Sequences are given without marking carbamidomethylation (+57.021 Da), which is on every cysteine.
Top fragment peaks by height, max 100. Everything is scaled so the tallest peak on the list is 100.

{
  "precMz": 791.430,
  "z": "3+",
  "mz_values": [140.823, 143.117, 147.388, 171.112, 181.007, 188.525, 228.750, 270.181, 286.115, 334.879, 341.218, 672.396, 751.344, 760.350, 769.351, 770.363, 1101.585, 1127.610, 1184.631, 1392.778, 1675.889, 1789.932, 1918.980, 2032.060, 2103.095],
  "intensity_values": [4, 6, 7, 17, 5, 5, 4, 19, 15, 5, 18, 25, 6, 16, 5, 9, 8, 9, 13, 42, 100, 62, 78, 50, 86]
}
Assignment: AVVAIENPADVFVISSRPFGQR (90%)
Mods: none | Bond coverage: 7 of 21 | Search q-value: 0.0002 | Order not shown by the fragments: A1-V2, P8-D10, V11-R22
Fragment annotation: 1392.778 is y12; 1675.889 is y15; 1789.932 is y16; 1918.980 is y17; 2032.060 is y18; 2103.095 is y19; 1101.585 is y20++; 171.112 is b2; 270.181 is b3; 341.218 is b4; 143.117 is a2

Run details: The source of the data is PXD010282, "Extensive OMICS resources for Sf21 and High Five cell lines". The study covers Spodoptera frugiperda and Trichoplusia ni. Digestion was done with trypsin. Fragments with a clear isotope pattern were recalculated as singly charged ions.